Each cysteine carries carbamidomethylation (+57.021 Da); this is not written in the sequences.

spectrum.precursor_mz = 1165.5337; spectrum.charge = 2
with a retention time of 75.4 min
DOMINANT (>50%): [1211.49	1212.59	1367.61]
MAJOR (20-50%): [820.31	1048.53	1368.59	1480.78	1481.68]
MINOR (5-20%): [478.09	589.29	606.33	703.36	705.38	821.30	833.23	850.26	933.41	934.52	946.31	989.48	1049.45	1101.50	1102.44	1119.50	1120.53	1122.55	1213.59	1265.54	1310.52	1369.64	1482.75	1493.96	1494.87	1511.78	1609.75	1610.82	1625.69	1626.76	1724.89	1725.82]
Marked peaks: {"y4": 478.09, "y5": 606.33, "y6": 705.38, "y7": 820.31, "y8": 933.41, "y9": 1048.53, "y10": 1211.49, "y11": 1310.52, "y12": 1367.61, "y13": 1480.78, "y14": 1609.75, "b7": 850.26, "b10": 1119.50, "b14": 1625.69, "b15": 1724.89, "b6-H2O": 703.36, "b7-NH3": 833.23, "b8-NH3": 946.31, "b10-H2O": 1101.50, "b10-NH3": 1102.44, "b11-NH3": 1265.54, "y7 M+1": 821.30, "y8 M+1": 934.52, "y9 M+1": 1049.45, "y10 M+1": 1212.59, "y12 M+1": 1368.59, "y13 M+1": 1481.68, "y14 M+1": 1610.82, "b14 M+1": 1626.76, "b15 M+1": 1725.82}
Proposed sequence: IYSENNELGVYDIDVQSDEK (near certain, 99%)
Modifications: none; Monoisotopic mass: 2329.0598 Da; Precursor mass error: -3.0 ppm; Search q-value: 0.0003; Protein match: PDxFFG protein (mhp165, Q601N7); Residues: 30-49; Species: Mesomycoplasma hyopneumoniae; Neutral mass: 2329.053 Da; Order taken from the database: I1-N6, S17-K20

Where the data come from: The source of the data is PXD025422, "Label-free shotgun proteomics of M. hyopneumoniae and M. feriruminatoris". Species listed for the study: Mesomycoplasma hyopneumoniae 232 and Mycoplasma feriruminatoris. Sample details: strain: 232; material: cells; medium: Hayflick medium without glucose with 0.5% sodium pyruvate; time: 48 h growth. Proteolysis was carried out with trypsin. How were the spectra acquired? On LTQ Orbitrap Velos, using CID. Fragment m/z values are accurate only to about 0.5.